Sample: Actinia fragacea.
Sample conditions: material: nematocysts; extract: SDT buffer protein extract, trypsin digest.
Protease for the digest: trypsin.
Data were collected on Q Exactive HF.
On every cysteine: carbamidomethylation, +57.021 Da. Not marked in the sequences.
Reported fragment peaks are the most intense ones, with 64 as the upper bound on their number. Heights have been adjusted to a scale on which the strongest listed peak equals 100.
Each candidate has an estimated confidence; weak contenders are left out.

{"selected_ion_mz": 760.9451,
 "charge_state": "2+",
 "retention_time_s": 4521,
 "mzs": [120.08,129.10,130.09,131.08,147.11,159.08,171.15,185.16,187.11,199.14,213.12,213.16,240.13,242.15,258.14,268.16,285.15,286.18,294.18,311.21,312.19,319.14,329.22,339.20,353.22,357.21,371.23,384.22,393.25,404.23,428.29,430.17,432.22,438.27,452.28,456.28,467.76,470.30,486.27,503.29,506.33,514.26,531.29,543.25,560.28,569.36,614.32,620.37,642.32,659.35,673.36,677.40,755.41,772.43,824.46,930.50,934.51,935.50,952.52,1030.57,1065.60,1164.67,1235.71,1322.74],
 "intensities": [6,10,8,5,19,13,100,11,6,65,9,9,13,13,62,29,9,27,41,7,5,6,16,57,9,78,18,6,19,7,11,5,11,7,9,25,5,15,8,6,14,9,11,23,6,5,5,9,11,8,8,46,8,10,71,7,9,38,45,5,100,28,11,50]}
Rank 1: VVSAVLQFGNLVFK
Confidence: confident
Modifications: none | Elemental formula: C73H117N17O18 | Monoisotopic mass: 1519.8762 Da | Error: -0.4 ppm | Intensity explained: 85% | Cleavages seen: 12 of 13 | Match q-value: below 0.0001 | Protein: Myosin-10-like (LOC116307794, A0A6P8J216) | Location: 346-359 | Stretches of unproven order: none
Annotation: a2 = 171.15; y9 = 1065.60; b4 = 357.21; y7 = 824.46; b2 = 199.14; int VSA = 258.14; b4-18 = 339.20; y12 = 1322.74; y6 = 677.40; y8 = 952.52; y2 = 294.18; y8-17 = 935.50; b3-18 = 268.16; y10 = 1164.67; b3 = 286.18; b5 = 456.28; y1 = 147.11; y3 = 393.25; int SAVL = 371.23; a4 = 329.22; y4 = 506.33; int VSA-18 = 240.13; int LQ = 242.15; int SA = 159.08; int FGNL = 432.22; y11 = 1235.71; int VL-28 = 185.16; a5 = 428.29; y1-18 = 129.10; int GNL = 285.15; int VL = 213.16; y5 = 620.37; y1-17 = 130.09; b5-18 = 438.27; imm(F) = 120.08; int FGN = 319.14; int GNLV = 384.22; int VS = 187.11; b6 = 569.36; int SA-28 = 131.08